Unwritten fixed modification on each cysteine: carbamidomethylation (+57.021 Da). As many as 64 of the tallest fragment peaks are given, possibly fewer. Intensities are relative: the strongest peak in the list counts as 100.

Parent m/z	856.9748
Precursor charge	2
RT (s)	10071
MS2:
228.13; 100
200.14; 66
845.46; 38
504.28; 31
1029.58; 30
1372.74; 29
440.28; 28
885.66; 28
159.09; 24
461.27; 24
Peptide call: GGIIDEVALAEALKEGK
Confidence in the match: highly likely
Modifications: none; Precursor mass error: -0.3 ppm; Share of listed intensity explained: 72%; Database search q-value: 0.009; Neutral mass: 1711.935 Da; Residues the ladder does not order: G1-I3, D5-V7, A8-L9, A10-L13, K14-K17
Fragment ions: [(200.14, "a3"), (228.13, "b3"), (461.27, "y4"), (845.46, "y8"), (1029.58, "y10"), (1372.74, "y13")]

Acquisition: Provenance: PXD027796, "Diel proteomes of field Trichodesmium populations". Cleavage enzyme: trypsin. Mass spectrometer: Q Exactive HF.